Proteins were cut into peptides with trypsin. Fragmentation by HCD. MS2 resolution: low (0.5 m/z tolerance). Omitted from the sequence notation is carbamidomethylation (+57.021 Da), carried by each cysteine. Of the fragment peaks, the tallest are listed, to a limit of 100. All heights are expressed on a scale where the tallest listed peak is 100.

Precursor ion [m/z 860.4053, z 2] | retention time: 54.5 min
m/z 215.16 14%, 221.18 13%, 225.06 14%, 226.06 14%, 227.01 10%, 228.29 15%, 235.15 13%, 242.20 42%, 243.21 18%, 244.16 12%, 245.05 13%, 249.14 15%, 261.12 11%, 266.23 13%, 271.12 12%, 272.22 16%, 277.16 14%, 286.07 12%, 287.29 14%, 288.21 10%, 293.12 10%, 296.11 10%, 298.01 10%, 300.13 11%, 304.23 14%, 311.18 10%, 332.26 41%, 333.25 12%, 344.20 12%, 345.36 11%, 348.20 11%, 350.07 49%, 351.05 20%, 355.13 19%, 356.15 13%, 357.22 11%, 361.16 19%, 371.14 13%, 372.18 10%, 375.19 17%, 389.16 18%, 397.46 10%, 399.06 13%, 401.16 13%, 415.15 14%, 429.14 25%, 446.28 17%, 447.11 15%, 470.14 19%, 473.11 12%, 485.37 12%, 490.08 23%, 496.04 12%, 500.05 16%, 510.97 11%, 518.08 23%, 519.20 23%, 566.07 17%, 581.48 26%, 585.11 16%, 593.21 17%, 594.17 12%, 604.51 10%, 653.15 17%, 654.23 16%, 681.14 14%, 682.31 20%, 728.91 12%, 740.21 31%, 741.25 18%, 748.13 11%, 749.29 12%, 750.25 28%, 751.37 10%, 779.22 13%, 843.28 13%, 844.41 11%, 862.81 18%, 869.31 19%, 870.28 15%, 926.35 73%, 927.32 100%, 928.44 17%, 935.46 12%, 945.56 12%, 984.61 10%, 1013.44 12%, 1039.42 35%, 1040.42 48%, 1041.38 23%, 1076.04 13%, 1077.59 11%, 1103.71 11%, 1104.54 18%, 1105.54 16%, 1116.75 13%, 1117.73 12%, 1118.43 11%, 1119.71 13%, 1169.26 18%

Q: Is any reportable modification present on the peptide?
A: No modification to report.

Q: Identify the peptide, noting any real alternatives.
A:
1. PAYGEYLGEFFAAER: 99%

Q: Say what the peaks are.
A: 286.07 y2-H2O; 332.26 b3; 371.14 b4-H2O; 375.19 y3; 389.16 b4; 429.14 y4-NH3; 446.28 y4; 500.05 b5-H2O; 518.08 b5; 593.21 y5; 681.14 b6; 740.21 y6; 741.25 y6 M+1; 869.31 y7; 926.35 y8; 1039.42 y9

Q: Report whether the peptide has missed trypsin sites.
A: No, none.

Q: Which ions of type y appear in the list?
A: y3, y4, y5, y6, y7, y8 and y9.